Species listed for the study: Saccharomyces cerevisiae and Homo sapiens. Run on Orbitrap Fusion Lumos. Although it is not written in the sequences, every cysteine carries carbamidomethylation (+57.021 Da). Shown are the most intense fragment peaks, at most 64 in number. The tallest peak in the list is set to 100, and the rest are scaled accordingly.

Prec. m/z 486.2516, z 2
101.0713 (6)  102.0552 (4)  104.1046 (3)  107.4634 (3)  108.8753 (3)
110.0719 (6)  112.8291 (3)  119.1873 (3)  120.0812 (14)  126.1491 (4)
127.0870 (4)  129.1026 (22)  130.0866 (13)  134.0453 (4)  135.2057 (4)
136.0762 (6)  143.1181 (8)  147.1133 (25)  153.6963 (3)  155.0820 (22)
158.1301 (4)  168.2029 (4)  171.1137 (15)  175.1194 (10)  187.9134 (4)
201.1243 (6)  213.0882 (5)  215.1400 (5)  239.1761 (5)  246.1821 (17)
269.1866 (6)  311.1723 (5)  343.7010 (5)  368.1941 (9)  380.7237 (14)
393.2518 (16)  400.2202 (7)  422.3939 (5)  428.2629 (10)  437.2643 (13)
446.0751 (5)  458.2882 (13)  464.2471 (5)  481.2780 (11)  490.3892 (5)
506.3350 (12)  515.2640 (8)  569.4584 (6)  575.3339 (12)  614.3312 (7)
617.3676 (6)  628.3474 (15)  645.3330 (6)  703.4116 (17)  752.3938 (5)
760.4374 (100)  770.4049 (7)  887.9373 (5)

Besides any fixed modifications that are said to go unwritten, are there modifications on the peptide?
Reportable modification: yes; phosphorylation on S3.

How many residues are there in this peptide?
8 residues.

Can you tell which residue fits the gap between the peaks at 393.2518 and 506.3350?
The residue matching the gap of 113.0832 is leucine or isoleucine (L/I), residue mass 113.0841.

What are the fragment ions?
101.0713	immonium Q
120.0812	immonium F
129.1026	y1-H2O
130.0866	y1-NH3
143.1181	a2
147.1133	y1
171.1137	b2
246.1821	y2
368.1941	b4-H3PO4
380.7237	y7-H3PO4^2+
393.2518	y3
437.2643	precursor-H3PO4^2+
481.2780	b5-H3PO4
506.3350	y4
617.3676	y5-NH3
628.3474	b6-H3PO4
703.4116	y6-H3PO4
760.4374	y7-H3PO4

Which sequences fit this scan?
LGS(+79.97)QIFVK
Chance of being right: 99%

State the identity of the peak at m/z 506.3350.
The peak at m/z 506.3350 belongs to y4, i.e. the last 4 residues (IFVK), charge 1+.

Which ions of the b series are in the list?
b2.